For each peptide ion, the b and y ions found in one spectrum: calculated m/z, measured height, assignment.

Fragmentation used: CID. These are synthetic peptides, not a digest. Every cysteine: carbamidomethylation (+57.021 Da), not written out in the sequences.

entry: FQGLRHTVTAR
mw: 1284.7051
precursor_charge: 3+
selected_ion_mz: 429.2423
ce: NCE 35
peak_list:
  174.1055: 1  # y3(2+)
  175.1190: 1  # y1
  223.6397: 1  # y4(2+)
  246.1561: 1  # y2
  274.1635: 1  # y5(2+)
  276.1343: 10  # b2
  301.6741: 1  # b5(2+)
  333.1557: 1  # b3
  342.6930: 1  # y6(2+)
  347.2037: 7  # y3
  370.2036: 3  # b6(2+)
  420.7274: 9  # b7(2+)
  420.7436: 9  # y7(2+)
  446.2398: 4  # b4
  446.2722: 4  # y4
  470.2616: 2  # b8(2+)
  477.2856: 2  # y8(2+)
  505.7963: 100  # y9(2+)
  520.7855: 1  # b9(2+)
  547.3198: 4  # y5
  556.3040: 1  # b10(2+)
  569.8256: 9  # y10(2+)
  602.3409: 1  # b5
  684.3787: 1  # y6
  739.3998: 2  # b6
  840.4475: 1  # b7
  840.4799: 1  # y7

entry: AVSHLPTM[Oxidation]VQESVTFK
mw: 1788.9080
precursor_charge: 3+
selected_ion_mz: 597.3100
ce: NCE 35
peak_list:
  171.1128: 1  # b2
  258.1448: 2  # b3
  294.1812: 11  # y2
  303.1739: 2  # b6(2+)
  353.6978: 2  # b7(2+)
  355.6896: 1  # y6(2+)
  395.2037: 25  # b4
  395.2289: 25  # y3
  419.7189: 16  # y7(2+)
  427.2155: 64  # b8(2+)
  469.2531: 28  # y8(2+)
  476.7497: 73  # b9(2+)
  494.2973: 13  # y4
  508.2878: 19  # b5
  540.7789: 85  # b10(2+)
  542.7708: 21  # y9(2+)
  581.3293: 47  # y5
  605.3002: 5  # b11(2+)
  605.3406: 5  # b6
  641.8210: 20  # y11(2+)
  648.8163: 13  # b12(2+)
  698.3505: 7  # b13(2+)
  698.3630: 7  # y12(2+)
  706.3882: 13  # b7
  710.3719: 100  # y6
  748.8743: 14  # b14(2+)
  766.8925: 4  # y13(2+)
  810.4085: 54  # y14(2+)
  822.4085: 13  # b15(2+)
  838.4305: 75  # y7
  853.4236: 46  # b8
  859.9427: 2  # y15(2+)
  937.4989: 27  # y8
  952.4921: 19  # b9
  1080.5507: 3  # b10
  1084.5343: 1  # y9
  1296.6252: 1  # b12
  1395.6937: 1  # b13
  1395.7189: 1  # y12

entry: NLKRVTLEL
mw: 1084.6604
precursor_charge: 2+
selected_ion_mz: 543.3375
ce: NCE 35
peak_list:
  228.1343: 16  # b2
  256.6688: 1  # b4(2+)
  261.1445: 8  # y2
  306.2030: 1  # b5(2+)
  356.2292: 7  # b3
  356.7269: 7  # b6(2+)
  374.2286: 7  # y3
  413.2689: 19  # b7(2+)
  429.7740: 35  # y7(2+)
  475.2762: 2  # y4
  477.7902: 100  # b8(2+)
  512.3303: 28  # b4
  574.3447: 2  # y5
  611.3987: 20  # b5
  712.4464: 27  # b6
  730.4457: 39  # y6
  825.5305: 42  # b7
  858.5407: 60  # y7
  954.5731: 11  # b8
  971.6248: 2  # y8

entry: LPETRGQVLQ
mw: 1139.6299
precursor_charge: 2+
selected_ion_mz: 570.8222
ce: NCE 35
peak_list:
  211.1441: 4  # b2
  260.1605: 30  # y2
  340.1867: 5  # b3
  359.2289: 6  # y3
  391.7114: 3  # b7(2+)
  441.2344: 40  # b4
  441.2456: 40  # b8(2+)
  465.7538: 2  # y8(2+)
  487.2875: 2  # y4
  497.7876: 40  # b9(2+)
  514.2802: 100  # y9(2+)
  544.3090: 5  # y5
  597.3355: 9  # b5
  654.3569: 2  # b6
  700.4100: 4  # y6
  782.4155: 21  # b7
  801.4577: 12  # y7
  881.4839: 66  # b8
  930.5003: 17  # y8
  994.5680: 93  # b9
  1027.5531: 4  # y9